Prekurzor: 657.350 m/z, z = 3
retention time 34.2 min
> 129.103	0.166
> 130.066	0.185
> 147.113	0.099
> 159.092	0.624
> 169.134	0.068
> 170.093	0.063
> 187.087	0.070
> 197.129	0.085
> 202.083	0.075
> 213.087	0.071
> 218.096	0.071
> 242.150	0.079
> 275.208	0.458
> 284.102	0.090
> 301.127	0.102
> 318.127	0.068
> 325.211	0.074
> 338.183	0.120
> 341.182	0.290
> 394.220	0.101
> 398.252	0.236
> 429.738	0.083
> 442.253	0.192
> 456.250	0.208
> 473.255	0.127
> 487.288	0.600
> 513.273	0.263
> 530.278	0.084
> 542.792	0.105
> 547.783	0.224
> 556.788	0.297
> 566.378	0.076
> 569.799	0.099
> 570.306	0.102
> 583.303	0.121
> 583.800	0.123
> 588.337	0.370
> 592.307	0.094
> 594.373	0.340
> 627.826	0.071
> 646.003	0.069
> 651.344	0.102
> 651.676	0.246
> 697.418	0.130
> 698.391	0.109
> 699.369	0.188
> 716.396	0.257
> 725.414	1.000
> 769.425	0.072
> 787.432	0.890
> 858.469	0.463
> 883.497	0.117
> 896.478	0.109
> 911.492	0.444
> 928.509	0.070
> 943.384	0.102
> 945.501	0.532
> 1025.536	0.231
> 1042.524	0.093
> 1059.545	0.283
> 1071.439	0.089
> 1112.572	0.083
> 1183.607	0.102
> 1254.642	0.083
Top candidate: LQRPVMWNSAAQTPDKK
Probability correct: 99%
Also possible: none found
Mods: none | Monoisotopic mass: 1969.0204 Da | Backbone bonds with an ion: 13 of 16 | Protein match: Raftlin-2 (RFTN2, Q52LD8) | Location: 397-413 | Order not fixed by the main ion series: L1-Q2, P4-V5, P14-D15
Interpreted peaks:
ion	m/z
y1-H2O	129.103
y1	147.113
imm. W	159.092
int PV-CO	169.134
int PV	197.129
int NS	202.083
int PD	213.087
b2	242.150
y2	275.208
int MW	318.127
int PDK	341.182
y7++	394.220
b3	398.252
y8++	429.738
b7++	456.250
y9++	473.255
y4	487.288
b8++	513.273
y10++	530.278
b9-H2O++	547.783
b9++	556.788
a5	566.378
b10-H2O++	583.303
b10-H2O++ isotope	583.800
y5	588.337
b10++	592.307
b5	594.373
b11++	627.826
parent-H2O+++	651.344
parent-NH3+++	651.676
a6	697.418
y6-H2O	698.391
y6-NH3	699.369
y6	716.396
b6	725.414
y7-H2O	769.425
y7	787.432
y8	858.469
a7	883.497
b7	911.492
y9	945.501
b8	1025.536
y10-NH3	1042.524
y10	1059.545
b9	1112.572
b10	1183.607
b11	1254.642

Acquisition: Sample source (organism): Homo sapiens. The spectra were recorded with HCD fragmentation.